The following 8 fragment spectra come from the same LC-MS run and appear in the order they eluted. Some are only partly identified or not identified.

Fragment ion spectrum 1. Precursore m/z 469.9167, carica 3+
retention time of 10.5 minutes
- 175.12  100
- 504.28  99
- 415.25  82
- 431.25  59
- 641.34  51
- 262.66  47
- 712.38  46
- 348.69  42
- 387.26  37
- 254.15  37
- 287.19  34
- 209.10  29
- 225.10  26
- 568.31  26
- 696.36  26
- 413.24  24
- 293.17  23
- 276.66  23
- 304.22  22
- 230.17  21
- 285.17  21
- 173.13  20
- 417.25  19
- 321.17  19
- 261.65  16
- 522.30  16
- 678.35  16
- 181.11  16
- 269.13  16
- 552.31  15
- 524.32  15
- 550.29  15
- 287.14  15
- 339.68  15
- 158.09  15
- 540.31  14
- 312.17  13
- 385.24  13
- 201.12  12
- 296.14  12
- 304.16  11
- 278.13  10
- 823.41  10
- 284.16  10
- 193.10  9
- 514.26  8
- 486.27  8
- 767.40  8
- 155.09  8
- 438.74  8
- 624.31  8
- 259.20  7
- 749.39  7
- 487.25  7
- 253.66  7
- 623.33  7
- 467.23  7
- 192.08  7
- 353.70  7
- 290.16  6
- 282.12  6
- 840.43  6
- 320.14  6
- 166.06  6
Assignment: [+229.1629]-GQH[+15.9949]QAHSLER
Confidence: 75%
Fragment ions: {"175.12": "y1", "504.28": "y4", "415.25": "b2", "641.34": "y5", "712.38": "y6", "348.69": "b4^2+", "387.26": "a2", "287.19": "b1", "209.10": "internal AH", "225.10": "internal HS", "568.31": "b3", "696.36": "b4", "230.17": "intact tag", "173.13": "internal SL-CO", "417.25": "y3", "321.17": "y5^2+", "678.35": "b4-H2O", "181.11": "internal AH-CO", "550.29": "b3-H2O", "287.14": "y2-NH3", "339.68": "b4-H2O^2+", "158.09": "y1-NH3", "540.31": "a3", "312.17": "y5-H2O^2+", "201.12": "internal SL", "296.14": "internal AHS", "304.16": "y2", "278.13": "internal AHS-H2O", "823.41": "y7-NH3", "486.27": "y4-H2O", "767.40": "b5", "624.31": "y5-NH3", "259.20": "a1", "749.39": "b5-H2O", "487.25": "y4-NH3", "623.33": "y5-H2O", "467.23": "internal HSLE", "282.12": "internal QH[+15.9949]", "840.43": "y7"}

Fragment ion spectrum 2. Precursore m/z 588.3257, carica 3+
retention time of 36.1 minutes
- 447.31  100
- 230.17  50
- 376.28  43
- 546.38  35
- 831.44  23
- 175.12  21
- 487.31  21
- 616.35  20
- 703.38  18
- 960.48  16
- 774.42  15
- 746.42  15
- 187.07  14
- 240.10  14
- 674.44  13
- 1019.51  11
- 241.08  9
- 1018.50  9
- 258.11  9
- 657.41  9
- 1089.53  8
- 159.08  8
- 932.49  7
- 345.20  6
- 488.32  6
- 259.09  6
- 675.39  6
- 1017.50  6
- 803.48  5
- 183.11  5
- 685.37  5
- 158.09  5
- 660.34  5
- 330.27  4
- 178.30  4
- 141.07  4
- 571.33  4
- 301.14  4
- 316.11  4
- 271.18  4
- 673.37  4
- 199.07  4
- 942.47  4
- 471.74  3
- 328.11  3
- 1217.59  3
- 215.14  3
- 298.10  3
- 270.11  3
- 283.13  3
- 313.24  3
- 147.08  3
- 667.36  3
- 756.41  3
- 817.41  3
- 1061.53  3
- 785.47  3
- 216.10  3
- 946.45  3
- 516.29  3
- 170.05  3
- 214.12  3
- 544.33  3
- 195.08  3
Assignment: K[+229.1629]EESAGEEQVAK[+229.1629]
Confidence: 98%
Chemical formula: C69[13C]8H129N17[15N]2O27 | Theoretical neutral mass: 1761.9514 Da | Cleavages seen: 10 of 11 | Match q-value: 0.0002 | Protein match: Neurofilament light polypeptide (Nefl, P08551) | Residues: 529-540 | Stretches of unproven order: K1-E2
Fragment ions: {"447.31": "y2", "230.17": "intact tag", "376.28": "y1", "546.38": "y3", "831.44": "b6", "487.31": "b2", "616.35": "b3", "703.38": "b4", "960.48": "b7", "774.42": "b5", "746.42": "a5", "187.07": "internal GE", "240.10": "internal EQ-H2O", "674.44": "y4", "241.08": "internal EE-H2O", "258.11": "internal EQ", "657.41": "y4-NH3", "1089.53": "b8", "159.08": "internal SA", "932.49": "a7", "259.09": "internal EE", "675.39": "a4", "803.48": "y5", "685.37": "b4-H2O", "330.27": "a1", "141.07": "internal SA-H2O", "316.11": "internal GEE", "942.47": "b7-H2O", "471.74": "b7-H2O^2+", "1217.59": "b9", "298.10": "internal GEE-H2O", "756.41": "b5-H2O", "1061.53": "a8", "785.47": "y5-H2O", "216.10": "internal SAG"}

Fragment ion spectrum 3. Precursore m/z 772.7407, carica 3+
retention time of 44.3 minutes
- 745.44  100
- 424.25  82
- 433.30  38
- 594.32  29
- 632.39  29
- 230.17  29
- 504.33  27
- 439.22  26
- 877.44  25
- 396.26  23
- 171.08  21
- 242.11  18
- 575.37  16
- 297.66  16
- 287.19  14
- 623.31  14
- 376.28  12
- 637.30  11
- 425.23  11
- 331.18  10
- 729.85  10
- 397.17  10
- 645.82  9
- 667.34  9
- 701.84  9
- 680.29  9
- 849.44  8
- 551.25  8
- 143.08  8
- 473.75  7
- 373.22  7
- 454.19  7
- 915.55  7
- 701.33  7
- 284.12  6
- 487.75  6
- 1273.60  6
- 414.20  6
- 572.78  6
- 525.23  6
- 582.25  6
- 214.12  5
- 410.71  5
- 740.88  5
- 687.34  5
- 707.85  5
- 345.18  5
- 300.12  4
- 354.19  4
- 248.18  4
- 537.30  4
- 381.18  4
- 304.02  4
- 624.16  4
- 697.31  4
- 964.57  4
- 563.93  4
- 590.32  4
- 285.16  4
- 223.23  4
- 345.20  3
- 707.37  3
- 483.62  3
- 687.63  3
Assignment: [+229.1629]-GHP[+15.9949]GP[+15.9949]P[+15.9949]GPP[+15.9949]GEQGLP[+15.9949]GAAGK[+229.1629]
Confidence: 75%
Fragment ions: {"745.44": "y6", "424.25": "b2", "433.30": "y2", "594.32": "b4", "632.39": "y5", "230.17": "intact tag", "504.33": "y3", "439.22": "b7^2+", "877.44": "b7", "396.26": "a2", "171.08": "internal P[+15.9949]G", "242.11": "internal P[+15.9949]GA", "575.37": "y4", "297.66": "b4^2+", "287.19": "b1", "376.28": "y1", "637.30": "b11^2+", "729.85": "b13^2+", "397.17": "internal P[+15.9949]GP[+15.9949]P[+15.9949]", "701.84": "b12^2+ 13C", "849.44": "a7", "551.25": "internal P[+15.9949]GP[+15.9949]P[+15.9949]GP", "143.08": "internal AA", "373.22": "y6^2+", "454.19": "internal P[+15.9949]GP[+15.9949]P[+15.9949]G", "915.55": "y8", "701.33": "b12^2+", "284.12": "internal P[+15.9949]GP[+15.9949]", "487.75": "b8^2+", "1273.60": "b11", "572.78": "b10^2+", "525.23": "internal PP[+15.9949]GEQ", "582.25": "internal PP[+15.9949]GEQG", "410.71": "b6^2+", "345.18": "b5-H2O^2+", "300.12": "internal P[+15.9949]GE", "354.19": "b5^2+", "537.30": "b3", "381.18": "internal P[+15.9949]P[+15.9949]GP", "707.37": "b5"}

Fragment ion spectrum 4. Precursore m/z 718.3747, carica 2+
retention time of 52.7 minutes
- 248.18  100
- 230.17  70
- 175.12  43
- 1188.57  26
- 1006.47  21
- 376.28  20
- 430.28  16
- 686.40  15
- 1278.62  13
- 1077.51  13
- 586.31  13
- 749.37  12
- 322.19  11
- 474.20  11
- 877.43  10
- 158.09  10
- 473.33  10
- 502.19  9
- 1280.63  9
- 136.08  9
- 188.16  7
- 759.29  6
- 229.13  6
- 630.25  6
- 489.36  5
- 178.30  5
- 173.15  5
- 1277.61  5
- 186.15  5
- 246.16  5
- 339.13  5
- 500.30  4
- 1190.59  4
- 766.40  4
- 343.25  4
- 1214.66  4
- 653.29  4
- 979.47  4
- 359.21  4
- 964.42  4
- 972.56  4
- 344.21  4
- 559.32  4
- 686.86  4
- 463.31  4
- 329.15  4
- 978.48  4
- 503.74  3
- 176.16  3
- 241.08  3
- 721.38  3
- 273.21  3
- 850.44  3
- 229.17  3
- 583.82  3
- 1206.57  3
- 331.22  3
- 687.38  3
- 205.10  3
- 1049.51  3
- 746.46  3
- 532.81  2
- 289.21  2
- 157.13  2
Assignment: [+229.1629]-ES[-18.0106]ASYQEALAR
Confidence: 45%
Lower-ranked matches: [+229.1629]-ESAS[-18.0106]YQEALAR, probability 45%
Protein match: Glial fibrillary acidic protein (Gfap, P03995) | Residues: 317-327
Fragment ions under the best match: {"230.17": "intact tag", "175.12": "y1", "1006.47": "b7", "430.28": "y4", "1077.51": "b8", "586.31": "b4", "749.37": "b5", "877.43": "b6", "158.09": "y1-NH3", "136.08": "imm. Y", "229.13": "y2-NH3", "246.16": "y2", "1190.59": "b9", "979.47": "a7 13C", "359.21": "b1", "559.32": "y5", "329.15": "internal QEA", "978.48": "a7", "721.38": "a5", "850.44": "y7", "331.22": "a1", "687.38": "y6", "1049.51": "a8"}

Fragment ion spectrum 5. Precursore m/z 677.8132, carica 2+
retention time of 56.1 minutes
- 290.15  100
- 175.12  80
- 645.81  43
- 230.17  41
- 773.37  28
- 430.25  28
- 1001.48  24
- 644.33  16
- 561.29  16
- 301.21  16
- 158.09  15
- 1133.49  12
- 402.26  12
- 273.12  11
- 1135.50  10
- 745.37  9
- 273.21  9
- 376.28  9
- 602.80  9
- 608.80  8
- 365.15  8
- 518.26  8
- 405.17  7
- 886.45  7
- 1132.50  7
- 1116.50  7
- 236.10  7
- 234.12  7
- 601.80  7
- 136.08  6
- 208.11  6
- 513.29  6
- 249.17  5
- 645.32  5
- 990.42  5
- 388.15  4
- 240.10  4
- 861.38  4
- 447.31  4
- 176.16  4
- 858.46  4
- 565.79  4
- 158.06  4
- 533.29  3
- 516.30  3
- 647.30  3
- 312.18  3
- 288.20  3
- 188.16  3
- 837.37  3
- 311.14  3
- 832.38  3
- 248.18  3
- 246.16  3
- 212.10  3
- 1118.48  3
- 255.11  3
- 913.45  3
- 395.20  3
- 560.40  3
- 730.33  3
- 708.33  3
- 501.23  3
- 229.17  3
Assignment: [+229.1629]-AEMM[+15.9949]ELN[+0.9840]DR
Confidence: 98%
Chemical formula: C51[13C]4H92N13[15N]O21S2 | Theoretical neutral mass: 1353.6107 Da | Cleavages seen: 8 of 8 | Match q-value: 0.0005 | Protein match: Glial fibrillary acidic protein (Gfap, P03995) | Residues: 68-76 | Stretches of unproven order: none
Fragment ions: {"290.15": "y2", "175.12": "y1", "645.81": "prec-CH4SO^2+", "230.17": "intact tag", "773.37": "b5-CH4SO", "430.25": "b2", "1001.48": "b7-CH4SO", "644.33": "b4-CH4SO", "561.29": "b3", "301.21": "b1", "158.09": "y1-NH3", "402.26": "a2", "273.12": "y2-NH3", "273.21": "a1", "518.26": "y4", "405.17": "y3", "886.45": "b6-CH4SO", "1116.50": "b8-CH4SO", "990.42": "y8-CH4SO", "388.15": "y3-NH3", "861.38": "y7-CH4SO", "533.29": "a3", "647.30": "y5", "837.37": "b5", "730.33": "y6-CH4SO", "708.33": "b4", "501.23": "y4-NH3"}

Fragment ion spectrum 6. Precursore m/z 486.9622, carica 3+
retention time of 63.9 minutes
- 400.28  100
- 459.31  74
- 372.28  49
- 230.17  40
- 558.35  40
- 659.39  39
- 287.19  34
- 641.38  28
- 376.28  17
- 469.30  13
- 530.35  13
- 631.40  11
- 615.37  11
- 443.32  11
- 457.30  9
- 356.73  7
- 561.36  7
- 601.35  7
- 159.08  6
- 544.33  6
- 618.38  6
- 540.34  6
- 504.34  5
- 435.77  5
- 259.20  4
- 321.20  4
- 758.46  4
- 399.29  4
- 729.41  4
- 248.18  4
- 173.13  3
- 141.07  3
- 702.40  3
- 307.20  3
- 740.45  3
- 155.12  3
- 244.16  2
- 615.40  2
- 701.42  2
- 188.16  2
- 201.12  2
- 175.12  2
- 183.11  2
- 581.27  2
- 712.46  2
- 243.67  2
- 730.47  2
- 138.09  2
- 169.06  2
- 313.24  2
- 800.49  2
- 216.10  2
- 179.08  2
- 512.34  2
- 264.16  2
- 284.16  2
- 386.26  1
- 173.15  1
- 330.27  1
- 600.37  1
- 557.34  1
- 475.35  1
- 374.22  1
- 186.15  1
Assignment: unassigned

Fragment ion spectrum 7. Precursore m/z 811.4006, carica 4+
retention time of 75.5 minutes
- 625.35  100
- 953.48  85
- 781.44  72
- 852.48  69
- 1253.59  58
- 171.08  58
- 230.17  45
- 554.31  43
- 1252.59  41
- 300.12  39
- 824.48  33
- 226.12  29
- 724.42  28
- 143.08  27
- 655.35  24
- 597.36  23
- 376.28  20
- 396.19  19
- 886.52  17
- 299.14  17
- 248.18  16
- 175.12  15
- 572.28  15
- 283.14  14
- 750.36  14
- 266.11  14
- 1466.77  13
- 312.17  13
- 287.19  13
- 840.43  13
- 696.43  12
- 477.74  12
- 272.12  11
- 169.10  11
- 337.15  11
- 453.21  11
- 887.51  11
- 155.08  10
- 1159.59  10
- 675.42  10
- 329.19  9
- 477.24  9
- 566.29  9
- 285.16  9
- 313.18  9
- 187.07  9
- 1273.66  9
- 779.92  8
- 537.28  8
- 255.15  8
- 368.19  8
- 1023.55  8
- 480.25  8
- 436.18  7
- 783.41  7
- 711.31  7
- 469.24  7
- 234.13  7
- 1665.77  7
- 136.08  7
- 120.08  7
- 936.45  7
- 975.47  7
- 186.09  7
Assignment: [+229.1629]-GPP[+15.9949]GAVGAP[+15.9949]GPQGFQGPAGEP[+15.9949]GEP[+15.9949]GQTGPAGPR
Confidence: 30%
Fragment ions: {"625.35": "b5", "953.48": "y10", "781.44": "b7", "852.48": "b8", "1253.59": "y13 13C", "171.08": "internal P[+15.9949]G", "230.17": "intact tag", "554.31": "b4", "1252.59": "y13", "300.12": "internal GEP[+15.9949]", "824.48": "a8", "226.12": "internal PQ", "724.42": "b6", "143.08": "internal P[+15.9949]G-CO", "655.35": "y7", "597.36": "a5", "396.19": "internal P[+15.9949]GPQ", "299.14": "internal P[+15.9949]GQ", "175.12": "y1", "283.14": "internal GPQ", "312.17": "y3-NH3", "287.19": "b1", "840.43": "y9", "696.43": "a6", "169.10": "internal PA", "453.21": "internal P[+15.9949]GPQG", "155.08": "internal GP", "329.19": "y3", "477.24": "y10^2+", "285.16": "internal GAVG", "187.07": "internal GE", "537.28": "y6-NH3", "255.15": "y2-NH3", "480.25": "y5-NH3", "783.41": "y8", "711.31": "y15-NH3^2+", "469.24": "internal P[+15.9949]GAVGA", "120.08": "imm. F", "936.45": "y10-NH3", "186.09": "internal QG"}

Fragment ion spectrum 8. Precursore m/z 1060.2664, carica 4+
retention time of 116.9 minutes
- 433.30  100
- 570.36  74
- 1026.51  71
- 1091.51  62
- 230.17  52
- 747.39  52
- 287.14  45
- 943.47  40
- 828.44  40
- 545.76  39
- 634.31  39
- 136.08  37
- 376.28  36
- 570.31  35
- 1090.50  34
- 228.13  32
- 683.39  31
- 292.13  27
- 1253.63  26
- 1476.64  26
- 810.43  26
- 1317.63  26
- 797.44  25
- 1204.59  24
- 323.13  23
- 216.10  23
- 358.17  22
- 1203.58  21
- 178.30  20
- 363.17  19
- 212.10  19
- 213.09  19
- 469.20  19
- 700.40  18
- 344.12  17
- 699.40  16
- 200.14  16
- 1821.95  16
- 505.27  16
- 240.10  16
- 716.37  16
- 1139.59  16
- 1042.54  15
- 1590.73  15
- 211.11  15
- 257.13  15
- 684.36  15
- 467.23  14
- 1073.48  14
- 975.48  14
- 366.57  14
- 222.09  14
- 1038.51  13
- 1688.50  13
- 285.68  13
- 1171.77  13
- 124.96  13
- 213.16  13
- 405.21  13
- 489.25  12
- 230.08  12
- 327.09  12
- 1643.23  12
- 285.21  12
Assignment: [+229.1629]-M[+15.9949]QELNNDINLQQTVIYQASQALNC[+57.0215]C[+57.0215]VDEEHGK[+229.1629] as its M+1 isotope
Confidence: 50%
Lower-ranked matches: [+229.1629]-M[+15.9949]QELNNDINLQ[+0.9840]QTVIYQASQALNC[+57.0215]C[+57.0215]VDEEHGK[+229.1629], probability 10%; [+229.1629]-M[+15.9949]QELNNDINLQQ[+0.9840]TVIYQASQALNC[+57.0215]C[+57.0215]VDEEHGK[+229.1629], probability 10%; [+229.1629]-M[+15.9949]QELNNDINLQQTVIYQASQ[+0.9840]ALNC[+57.0215]C[+57.0215]VDEEHGK[+229.1629], probability 5%
Fragment ions under the best match: {"433.30": "y2", "570.36": "y3", "1026.51": "b7-CH4SO", "1091.51": "b7 13C", "230.17": "intact tag", "747.39": "b4", "287.14": "internal QAS", "943.47": "y6", "828.44": "y5", "634.31": "b3", "136.08": "imm. Y", "376.28": "y1", "570.31": "b3-CH4SO", "1090.50": "b7", "683.39": "b4-CH4SO", "1253.63": "b9-CH4SO", "1476.64": "y10", "810.43": "y5-H2O", "1317.63": "b9", "797.44": "b5-CH4SO", "1204.59": "b8 13C", "358.17": "internal QQT", "1203.58": "b8", "363.17": "internal YQA", "700.40": "y4 13C", "344.12": "internal NND", "699.40": "y4", "505.27": "b2", "1139.59": "b8-CH4SO", "1042.54": "y7", "1073.48": "b7-NH3", "975.48": "b6", "285.68": "y3^2+", "405.21": "internal IYQ"}

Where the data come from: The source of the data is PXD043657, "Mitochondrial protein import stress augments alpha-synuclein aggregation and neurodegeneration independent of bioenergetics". Sample origin: Mus musculus. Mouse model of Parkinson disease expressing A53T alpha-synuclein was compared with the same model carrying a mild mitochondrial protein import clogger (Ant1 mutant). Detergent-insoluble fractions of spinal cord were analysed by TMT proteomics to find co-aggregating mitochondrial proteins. Recorded for this sample: material: spinal cord, Triton X-100 insoluble fraction; extract: 0.5% Triton X-100 insoluble fraction. Digestion protease: trypsin. Analysis was carried out on Orbitrap Fusion Lumos.